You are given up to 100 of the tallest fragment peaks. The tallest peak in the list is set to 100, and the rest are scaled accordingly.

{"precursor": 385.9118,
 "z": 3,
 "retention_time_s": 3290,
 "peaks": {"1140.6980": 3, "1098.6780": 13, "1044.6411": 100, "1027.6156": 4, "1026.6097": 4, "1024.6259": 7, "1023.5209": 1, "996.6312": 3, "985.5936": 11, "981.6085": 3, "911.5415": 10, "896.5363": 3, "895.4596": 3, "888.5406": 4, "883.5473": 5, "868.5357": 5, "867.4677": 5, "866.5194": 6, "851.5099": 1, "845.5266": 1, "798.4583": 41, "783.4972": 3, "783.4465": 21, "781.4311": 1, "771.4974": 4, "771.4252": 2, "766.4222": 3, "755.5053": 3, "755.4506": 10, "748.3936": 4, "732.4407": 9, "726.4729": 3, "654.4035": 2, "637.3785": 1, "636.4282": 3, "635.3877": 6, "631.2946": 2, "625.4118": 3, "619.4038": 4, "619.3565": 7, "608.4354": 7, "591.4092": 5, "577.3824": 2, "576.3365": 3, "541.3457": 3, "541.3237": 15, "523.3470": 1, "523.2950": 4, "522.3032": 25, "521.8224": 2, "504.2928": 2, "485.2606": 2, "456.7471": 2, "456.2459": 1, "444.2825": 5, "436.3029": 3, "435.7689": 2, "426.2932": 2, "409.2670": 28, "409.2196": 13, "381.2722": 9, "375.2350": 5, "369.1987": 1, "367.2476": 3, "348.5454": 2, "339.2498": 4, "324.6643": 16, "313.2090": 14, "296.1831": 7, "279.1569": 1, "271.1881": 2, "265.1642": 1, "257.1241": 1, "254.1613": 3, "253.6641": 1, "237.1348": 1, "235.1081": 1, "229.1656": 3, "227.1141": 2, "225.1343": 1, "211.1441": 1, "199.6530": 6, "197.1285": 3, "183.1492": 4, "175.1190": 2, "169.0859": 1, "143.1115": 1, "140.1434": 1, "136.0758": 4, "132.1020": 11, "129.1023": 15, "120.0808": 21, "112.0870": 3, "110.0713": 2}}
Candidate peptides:
- RRIDLELKL - 99%
PTMs: none
Elemental formula: C51H94N16O14
Monoisotopic mass: 1154.7135 Da
Share of listed intensity explained: 23%
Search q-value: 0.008
Organism: Homo sapiens
Fragment annotation:
409.2670 → b3-NH3
783.4465 → b6
541.3237 → b4
313.2090 → b2
132.1020 → y1
755.4506 → a6
296.1831 → b2-NH3
1024.6259 → b8
868.5357 → a7
996.6312 → a8
766.4222 → b6-NH3
112.0870 → R-NH3 immonium
896.5363 → b7
981.6085 → y8-H2O
654.4035 → b5
426.2932 → b3
637.3785 → b5-NH3
Likely interfering peptide: RRLPIFSRL, 3+, precursor 386.58. Ions: y3 375.2350, y4 522.3032, b4 523.3470, y5 635.3877, b5 636.4282, y6 732.4407, b6 783.4972, y7 845.5266

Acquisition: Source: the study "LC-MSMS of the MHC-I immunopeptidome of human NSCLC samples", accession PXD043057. The specimen is from Homo sapiens. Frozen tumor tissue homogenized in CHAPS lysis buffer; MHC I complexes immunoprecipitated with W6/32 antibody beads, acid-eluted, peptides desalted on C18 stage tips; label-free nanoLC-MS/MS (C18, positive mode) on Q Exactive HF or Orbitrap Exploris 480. Recorded for this sample: material: lung tumor tissue; clinical group: non-small cell lung carcinoma; extract: MHC class I immunoprecipitation (W6/32), eluted peptides. The experiment did not involve protease digestion of the sample.